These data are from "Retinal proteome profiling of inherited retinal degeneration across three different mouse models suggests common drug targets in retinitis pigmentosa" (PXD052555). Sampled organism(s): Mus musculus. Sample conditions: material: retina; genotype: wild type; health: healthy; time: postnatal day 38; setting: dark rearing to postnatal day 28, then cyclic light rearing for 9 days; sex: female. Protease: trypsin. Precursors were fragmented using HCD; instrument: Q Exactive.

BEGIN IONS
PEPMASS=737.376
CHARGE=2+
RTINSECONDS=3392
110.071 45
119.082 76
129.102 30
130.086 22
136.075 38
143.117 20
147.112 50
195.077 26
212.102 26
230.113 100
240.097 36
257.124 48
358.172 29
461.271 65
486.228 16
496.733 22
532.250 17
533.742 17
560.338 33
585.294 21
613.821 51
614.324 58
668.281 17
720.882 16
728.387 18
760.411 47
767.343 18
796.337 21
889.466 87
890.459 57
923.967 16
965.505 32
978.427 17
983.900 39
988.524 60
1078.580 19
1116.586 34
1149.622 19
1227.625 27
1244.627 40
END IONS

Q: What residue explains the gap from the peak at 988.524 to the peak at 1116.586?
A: Difference 128.062, in line with glutamine (Q) (residue mass 128.059).

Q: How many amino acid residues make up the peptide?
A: The peptide has 13 residues.

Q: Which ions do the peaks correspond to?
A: y1 (147.11), y4 (461.27), y5 (560.34), y7 (760.41), y8 (889.47), y9 (988.52), y10 (1116.59), y11 (1244.63), b2 (230.11), b3 (358.17), b4 (486.23), b5 (585.29), y1-H2O (129.10), y1-NH3 (130.09), y11-NH3 (1227.63), y11-H2O++ (613.82), y11-NH3++ (614.32), b2-H2O (212.10), parent-H2O++ (728.39), int(QQ) (257.12)

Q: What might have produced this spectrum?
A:
#1 TQQQVEAEVSNIK: 90%

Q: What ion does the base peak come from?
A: m/z 230.113 represents b2, namely the first 2 residues (TQ), charge 1+.

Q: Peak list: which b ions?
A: b2, b3, b4 and b5.

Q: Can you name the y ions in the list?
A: y1, y4, y5, y7, y8, y9, y10 and y11.

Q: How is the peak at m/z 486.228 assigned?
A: It is b4 at m/z 486.228: the first 4 residues (TQQQ), charge 1+.